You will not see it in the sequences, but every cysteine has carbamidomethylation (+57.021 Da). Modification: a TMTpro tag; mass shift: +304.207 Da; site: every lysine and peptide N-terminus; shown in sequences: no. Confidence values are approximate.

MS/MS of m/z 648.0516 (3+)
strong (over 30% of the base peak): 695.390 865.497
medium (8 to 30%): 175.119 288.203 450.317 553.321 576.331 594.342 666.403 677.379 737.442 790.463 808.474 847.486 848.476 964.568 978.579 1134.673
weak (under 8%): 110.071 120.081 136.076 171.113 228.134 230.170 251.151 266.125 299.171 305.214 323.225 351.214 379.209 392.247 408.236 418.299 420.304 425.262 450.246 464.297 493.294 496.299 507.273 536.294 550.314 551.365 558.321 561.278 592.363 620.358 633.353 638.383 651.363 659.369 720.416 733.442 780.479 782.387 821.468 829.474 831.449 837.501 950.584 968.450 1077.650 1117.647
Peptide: STTTIGLVQALGAHLR
Reliability: 0.99
Competing matches: none in contention
Modifications: only the fixed ones
Elemental formula: C79[13C]7H149N23[15N]2O25
Monoisotopic mass: 1941.1332 Da
Mass error: -0.1 ppm
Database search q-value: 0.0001
Neutral mass: 1941.133 Da
Peak annotations: 110.071 [Imm-H], 171.113 [int. IG], 175.119 [y1+], 228.134 [int. VQ], 251.151 [int. HL], 266.125 [int. GAH], 288.203 [y2+], 299.171 [int. VQA], 305.214 [intact tag], 379.209 [int. LGAH], 392.247 [b1+], 408.236 [y3-NH3+], 425.262 [y3+], 493.294 [b2+], 496.299 [y4+], 536.294 [y5-NH3+], 553.321 [y5+], 576.331 [b3-H2O+], 594.342 [b3+], 666.403 [y6+], 677.379 [b4-H2O+], 695.390 [b4+], 720.416 [y7-NH3+], 737.442 [y7+], 780.479 [a5+], 790.463 [b5-H2O+], 808.474 [b5+], 837.501 [a6+], 847.486 [b6-H2O+], 848.476 [y8-NH3+], 865.497 [b6+], 950.584 [a7+], 964.568 [y9+], 978.579 [b7+], 1077.650 [b8+], 1117.647 [y11-NH3+], 1134.673 [y11+]
Further peaks fit a co-eluting peptide: DSLLQDGEFTMDLR/3 at m/z 648.66, with 507.273 [b2+], 620.358 [b3+], 733.442 [b4+], 782.387 [y6+], 968.450 [y8+]

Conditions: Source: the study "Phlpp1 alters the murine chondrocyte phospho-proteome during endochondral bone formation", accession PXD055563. The sample was obtained from Mus musculus. Sample details: material: chondrocytes; extract: total protein (unenriched); fraction: 07. Digestion was done with trypsin. The instrument used was Orbitrap Fusion Lumos.